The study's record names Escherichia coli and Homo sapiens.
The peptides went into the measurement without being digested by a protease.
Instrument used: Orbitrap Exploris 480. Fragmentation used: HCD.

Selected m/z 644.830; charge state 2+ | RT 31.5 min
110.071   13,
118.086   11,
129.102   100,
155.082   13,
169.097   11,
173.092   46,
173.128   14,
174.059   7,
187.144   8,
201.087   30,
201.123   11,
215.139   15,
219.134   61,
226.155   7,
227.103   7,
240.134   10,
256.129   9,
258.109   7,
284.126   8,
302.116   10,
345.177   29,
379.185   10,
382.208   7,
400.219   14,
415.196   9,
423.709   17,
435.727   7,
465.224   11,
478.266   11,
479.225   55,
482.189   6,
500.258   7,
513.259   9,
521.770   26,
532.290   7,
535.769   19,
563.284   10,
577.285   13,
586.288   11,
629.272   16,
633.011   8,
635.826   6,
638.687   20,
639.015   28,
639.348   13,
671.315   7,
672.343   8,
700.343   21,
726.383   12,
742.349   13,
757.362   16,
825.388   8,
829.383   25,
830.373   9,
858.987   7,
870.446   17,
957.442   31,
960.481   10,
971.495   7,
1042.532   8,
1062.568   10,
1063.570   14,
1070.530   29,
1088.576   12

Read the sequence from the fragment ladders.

With a charge of 2+, the precursor at m/z 644.830 amounts to 1287.645 Da as a neutral molecule.

We read the y series from the C-terminus, starting from water plus a proton (19.018):
y1 118.086: +99.068 = V
y2 219.134: +101.048 = T
y(n) 726.383: +507.249 = a stretch that the mass alone does not identify
y(n) 960.481: +234.098 = possibly A + Y, or F + S, or H + P (order not shown)
y(n) 1088.576: +128.095 = K
Going from the last y ion to the whole peptide (MH+): 200.08 = possibly A + E, or C + P (order not shown)

We read the b series from the N-terminus, starting from a proton (1.007):
b2 201.087: +200.080 = possibly A + E, or C + P (order not shown)
b4 400.219: +199.132 = possibly A + K (order not shown)
b5 563.284: +163.065 = Y
b6 700.343: +137.059 = H
b7 829.383: +129.040 = E
b8 957.442: +128.059 = Q
b9 1070.530: +113.088 = L/I
Delta (MH+ - H2O - last b): 200.11 = possibly L/I + S, or T + V (order not shown)

Across the two ladders, b 400.219 to the complement of y 960.481: 71.04 = A

From these steps alone: [gap 200.080]KAYHEQLTV. Mass does not tell L from I, so L stands for either.

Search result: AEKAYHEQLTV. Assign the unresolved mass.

AE accounts for the 200.080 gap (calc. 200.080).
Its calculated mass is 1287.646 Da, and the precursor gives 1287.645.

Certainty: 99%
Labelled peaks: y1 at 118.086, y2 at 219.134, y6 at 726.383, y8 at 960.481, y9 at 1088.576, b2 at 201.087, b4 at 400.219, b5 at 563.284, b6 at 700.343, b7 at 829.383, b7++ at 415.196, b8 at 957.442, b8++ at 479.225, b9 at 1070.530, b9++ at 535.769, b10++ at 586.288, y2-H2O at 201.123, b4-H2O at 382.208, b10-H2O++ at 577.285, a2 at 173.092, a6 at 672.343, a9 at 1042.532, prec-H2O++ at 635.826, internal-LT-CO at 187.144, internal-LT at 215.139, internal-EQ at 258.109, immonium H at 110.071